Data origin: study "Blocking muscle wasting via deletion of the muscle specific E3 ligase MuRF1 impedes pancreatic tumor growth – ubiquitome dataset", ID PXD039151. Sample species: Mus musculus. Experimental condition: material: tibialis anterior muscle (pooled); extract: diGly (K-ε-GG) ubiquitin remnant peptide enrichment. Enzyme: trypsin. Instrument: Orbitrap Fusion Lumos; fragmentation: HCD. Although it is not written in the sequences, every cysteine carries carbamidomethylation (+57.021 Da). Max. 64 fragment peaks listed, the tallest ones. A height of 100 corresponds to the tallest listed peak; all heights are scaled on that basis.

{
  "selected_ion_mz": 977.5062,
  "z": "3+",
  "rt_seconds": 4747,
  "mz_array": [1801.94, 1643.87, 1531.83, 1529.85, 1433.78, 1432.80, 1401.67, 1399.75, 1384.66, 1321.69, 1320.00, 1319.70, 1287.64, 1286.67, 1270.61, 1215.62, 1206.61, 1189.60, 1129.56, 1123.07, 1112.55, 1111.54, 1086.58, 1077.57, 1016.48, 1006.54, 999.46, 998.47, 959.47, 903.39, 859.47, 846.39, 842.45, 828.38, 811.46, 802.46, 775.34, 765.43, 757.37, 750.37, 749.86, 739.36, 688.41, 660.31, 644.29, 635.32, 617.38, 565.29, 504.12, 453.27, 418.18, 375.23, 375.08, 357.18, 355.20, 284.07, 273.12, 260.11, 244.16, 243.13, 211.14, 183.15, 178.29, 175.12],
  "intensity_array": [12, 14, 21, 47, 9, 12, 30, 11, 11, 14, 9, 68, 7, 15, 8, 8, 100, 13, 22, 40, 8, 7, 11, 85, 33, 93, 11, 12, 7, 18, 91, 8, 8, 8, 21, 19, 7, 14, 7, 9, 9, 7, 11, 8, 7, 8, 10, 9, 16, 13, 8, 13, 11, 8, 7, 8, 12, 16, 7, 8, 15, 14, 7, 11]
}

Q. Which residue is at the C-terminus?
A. The residue is arginine (R).

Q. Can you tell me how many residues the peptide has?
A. It contains 26 residues.

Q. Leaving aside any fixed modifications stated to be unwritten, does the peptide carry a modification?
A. Yes, the peptide is modified: a diglycine remnant of ubiquitin on K23.

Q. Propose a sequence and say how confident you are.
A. MQGTLEDQIISANPLLEAFGNAK[+114.0429]TVR (99%)

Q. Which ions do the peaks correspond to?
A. 1206.61: y10, 1006.54: y8, 859.47: y7, 1077.57: y9, 1319.70: y11, 1529.85: y13, 1016.48: b9, 1401.67: b13, 1129.56: b10, 802.46: y6, 903.39: b8, 260.11: b2, 211.14: int(PL), 1643.87: y14, 765.43: y13++, 183.15: int(PL-CO), 375.23: y3, 1189.60: y10-NH3, 453.27: int(PLLE), 998.47: b9-H2O, 1801.94: y16, 1432.80: y12, 273.12: int(SAN), 999.46: b9-NH3, 688.41: y5, 1384.66: b13-NH3, 175.12: y1, 617.38: y4, 842.45: y7-NH3, 243.13: int(LE), 1112.55: b10-NH3, 660.31: b6, 1270.61: b12-NH3, 357.18: int(DQI), 418.18: b4, 1111.54: b10-H2O, 1287.64: b12, 775.34: b7

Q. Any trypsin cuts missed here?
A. Missed cleavages: none.

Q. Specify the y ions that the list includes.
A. y1, y3, y4, y5, y6, y7, y8, y9, y10, y11, y12, y13, y14 and y16.

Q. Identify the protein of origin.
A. Myosin-2 (Myh2, G3UW82), residues 215 to 240 (not unique: other genes encoding it, 3).

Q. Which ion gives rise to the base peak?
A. It is y10 at m/z 1206.61: the last 10 residues (EAFGNAKTVR), charge 1+.